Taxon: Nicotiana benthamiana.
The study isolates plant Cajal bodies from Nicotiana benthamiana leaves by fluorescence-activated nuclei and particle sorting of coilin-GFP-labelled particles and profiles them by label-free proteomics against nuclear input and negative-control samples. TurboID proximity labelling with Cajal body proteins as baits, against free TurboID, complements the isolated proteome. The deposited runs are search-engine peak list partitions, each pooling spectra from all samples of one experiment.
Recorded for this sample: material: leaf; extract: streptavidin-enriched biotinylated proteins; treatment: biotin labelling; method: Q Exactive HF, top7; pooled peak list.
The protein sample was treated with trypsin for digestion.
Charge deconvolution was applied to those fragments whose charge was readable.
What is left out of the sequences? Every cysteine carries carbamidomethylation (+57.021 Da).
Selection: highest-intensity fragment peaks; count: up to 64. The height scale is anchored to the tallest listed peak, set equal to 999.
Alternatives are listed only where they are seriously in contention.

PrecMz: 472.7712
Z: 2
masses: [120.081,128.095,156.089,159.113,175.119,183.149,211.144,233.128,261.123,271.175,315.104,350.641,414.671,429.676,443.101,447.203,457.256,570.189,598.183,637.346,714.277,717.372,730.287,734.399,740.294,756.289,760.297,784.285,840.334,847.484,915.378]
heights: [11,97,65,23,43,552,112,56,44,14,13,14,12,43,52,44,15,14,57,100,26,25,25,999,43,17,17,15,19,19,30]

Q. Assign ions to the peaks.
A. y1+ (175.12), y4+ (637.35), y5+ (734.40), y6+ (847.48), b2+ (211.14), y2-NH3+ (271.18), y3-NH3+ (457.26), y5-NH3+ (717.37), a2+ (183.15), int. PY-CO (233.13), int. PY (261.12), int. PYW (447.20)

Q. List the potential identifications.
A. {"PIPYWIR": "highly likely, 95%"}

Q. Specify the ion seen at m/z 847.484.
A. m/z 847.484: y6+, the last 6 residues (IPYWIR), charge 1+.

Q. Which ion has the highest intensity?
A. m/z 734.399 is assigned as y5+, that is, the last 5 residues (PYWIR), charge 1+.

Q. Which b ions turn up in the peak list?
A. b2.

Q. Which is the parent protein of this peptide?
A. 60S ribosomal protein L39-3 (LOC104244315, A0A1U7Y1K3, Nicotiana sylvestris), residues 22 to 28 (shared; other genes: 1).